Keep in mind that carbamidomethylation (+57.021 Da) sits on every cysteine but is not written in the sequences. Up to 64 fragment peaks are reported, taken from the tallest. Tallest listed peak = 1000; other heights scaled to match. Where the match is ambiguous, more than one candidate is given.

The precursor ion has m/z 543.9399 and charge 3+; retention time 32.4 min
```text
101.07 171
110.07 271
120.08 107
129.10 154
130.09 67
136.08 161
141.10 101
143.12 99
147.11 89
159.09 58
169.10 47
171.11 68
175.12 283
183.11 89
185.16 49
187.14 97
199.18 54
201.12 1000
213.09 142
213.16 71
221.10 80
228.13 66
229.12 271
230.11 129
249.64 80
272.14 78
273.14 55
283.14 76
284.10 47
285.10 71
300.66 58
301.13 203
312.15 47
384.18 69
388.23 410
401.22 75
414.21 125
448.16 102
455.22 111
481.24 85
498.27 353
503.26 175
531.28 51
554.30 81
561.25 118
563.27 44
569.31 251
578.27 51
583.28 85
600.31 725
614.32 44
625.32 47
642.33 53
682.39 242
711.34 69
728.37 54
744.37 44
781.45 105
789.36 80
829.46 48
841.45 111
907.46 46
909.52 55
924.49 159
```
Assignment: DLIYHM(+15.99)LQPDVNR
Match confidence: 0.99
Theoretical neutral mass: 1628.7981 Da
Precursor error: -0.1 ppm
Explained intensity: 61%
Source protein: Testis-specific serine/threonine-protein kinase 1 (TSSK1B, Q9BXA7)
Protein positions: 247-259
Measured neutral mass: 1628.798 Da
Fragment annotation:
101.07 imm. Q
110.07 imm. H
136.08 imm. Y
175.12 y1
201.12 a2
213.09 int(PD)
229.12 b2
272.14 y2-NH3
273.14 int(YH-CO)
285.10 int(HM(+15.99))
300.66 y5^2+
301.13 int(YH)
312.15 int(PDV)
388.23 y3
414.21 int(IYH)
448.16 int(YHM(+15.99))
503.26 y4
531.28 y9-CH4SO^2+
561.25 int(IYHM(+15.99))
563.27 y9^2+
583.28 y5-NH3
600.31 y5
642.33 b5
711.34 y6-NH3
728.37 y6
789.36 b6
841.45 y7
924.49 y8-CH4SO

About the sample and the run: This one is from Homo sapiens. Sample conditions: material: ejaculated spermatozoa. The proteins were cleaved with trypsin. Method used for fragmentation: HCD.